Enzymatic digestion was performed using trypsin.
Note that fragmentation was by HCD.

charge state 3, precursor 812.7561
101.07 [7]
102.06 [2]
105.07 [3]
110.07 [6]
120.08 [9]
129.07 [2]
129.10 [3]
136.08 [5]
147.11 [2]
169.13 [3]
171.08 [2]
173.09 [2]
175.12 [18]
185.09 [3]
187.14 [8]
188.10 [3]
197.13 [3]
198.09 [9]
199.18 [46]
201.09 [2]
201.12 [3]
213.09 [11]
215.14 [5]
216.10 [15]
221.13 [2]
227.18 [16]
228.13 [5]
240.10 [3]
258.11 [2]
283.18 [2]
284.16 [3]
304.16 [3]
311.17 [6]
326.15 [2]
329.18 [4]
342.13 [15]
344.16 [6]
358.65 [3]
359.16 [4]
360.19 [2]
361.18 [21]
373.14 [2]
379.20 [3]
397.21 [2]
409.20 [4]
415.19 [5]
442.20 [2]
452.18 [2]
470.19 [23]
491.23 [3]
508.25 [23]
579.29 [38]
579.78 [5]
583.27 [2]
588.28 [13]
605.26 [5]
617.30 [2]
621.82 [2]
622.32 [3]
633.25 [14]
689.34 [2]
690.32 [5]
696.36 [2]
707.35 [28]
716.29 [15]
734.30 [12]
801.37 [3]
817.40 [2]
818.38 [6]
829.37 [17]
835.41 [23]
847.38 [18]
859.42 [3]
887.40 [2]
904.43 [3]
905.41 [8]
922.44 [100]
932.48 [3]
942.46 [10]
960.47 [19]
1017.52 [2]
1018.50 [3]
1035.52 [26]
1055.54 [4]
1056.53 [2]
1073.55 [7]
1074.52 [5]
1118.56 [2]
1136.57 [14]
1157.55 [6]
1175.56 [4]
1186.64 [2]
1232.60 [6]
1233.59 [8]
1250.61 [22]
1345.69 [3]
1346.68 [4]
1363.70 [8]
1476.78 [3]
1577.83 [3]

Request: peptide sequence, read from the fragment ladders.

The precursor m/z of 812.7561 at charge 3+ translates to a neutral mass of 2435.246 Da.

y-ion ladder, read starting at the C-terminus, from H2O plus a proton (19.018):
y1 175.12: +156.10 = R
y2 304.16: +129.04 = E
y3 361.18: +57.02 = G
y4 508.25: +147.07 = F
y5 579.29: +71.04 = A
y6 707.35: +128.06 = Q
y7 835.41: +128.06 = Q
y8 922.44: +87.03 = S
y9 1035.52: +113.08 = L/I
y10 1136.57: +101.05 = T
y11 1250.61: +114.04 = N
y12 1363.70: +113.09 = L/I
y13 1476.78: +113.08 = L/I
y14 1577.83: +101.05 = T
From the last y ion to the whole peptide (MH+): 858.42 = a stretch that the mass alone does not identify

b series, read from the N-terminus, starting from a proton (1.007):
b2 227.18: +226.17 = tentatively L/I + L/I
b ion 696.36: +469.18 = a stretch that the mass alone does not identify
b ion 859.42: +163.06 = Y
b ion 960.47: +101.05 = T
b ion 1073.55: +113.08 = L/I
b ion 1186.64: +113.09 = L/I

The steps fix [226.17 Da][469.18 Da]YTLLNTLSQQAFGER, where a mass stands for residues that they leave open. Mass does not tell L from I, so L stands for either.

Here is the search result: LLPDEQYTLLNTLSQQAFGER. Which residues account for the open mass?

- LL: calculated 226.168, observed 226.17
- PDEQ: calculated 469.181, observed 469.18
Peptide mass: 2435.233 Da (calculated).

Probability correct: 0.99
Identified fragments: imm(Q) 101.07, imm(E) 102.06, imm(F) 120.08, imm(Y) 136.08, y1+ 175.12, int. PD-CO 185.09, int. TL-CO 187.14, int. NT-CO 188.10, int. TL-H2O 197.13, int. NT-H2O 198.09, a2+ 199.18, int. LS 201.12, int. PD 213.09, int. TL 215.14, int. NT 216.10, b2+ 227.18, int. LN 228.13, int. EQ-H2O 240.10, int. EQ 258.11, y2+ 304.16, int. LNT-H2O 311.17, int. LNT 329.18, int. PDE 342.13, y3-NH3+ 344.16, y3+ 361.18, int. DEQ 373.14, y7-H2O++ 409.20, int. SQQA 415.19, int. PDEQ 470.19, y4-NH3+ 491.23, y4+ 508.25, y5+ 579.29, y11-NH3++ 617.30, int. PDEQY 633.25, y6-H2O+ 689.34, y6-NH3+ 690.32, b6+ 696.36, y6+ 707.35, int. PDEQYT 734.30, y7-H2O+ 817.40, y7-NH3+ 818.38, y7+ 835.41, b7+ 859.42, y8-H2O+ 904.43, y8-NH3+ 905.41, y8+ 922.44, a8+ 932.48, b8-H2O+ 942.46, b8+ 960.47, y9-H2O+ 1017.52, y9-NH3+ 1018.50, y9+ 1035.52, b9-H2O+ 1055.54, b9-NH3+ 1056.53, b9+ 1073.55, y10-H2O+ 1118.56, y10+ 1136.57, b10+ 1186.64, y11-H2O+ 1232.60, y11-NH3+ 1233.59, y11+ 1250.61, y12-H2O+ 1345.69, y12-NH3+ 1346.68, y12+ 1363.70, y13+ 1476.78, y14+ 1577.83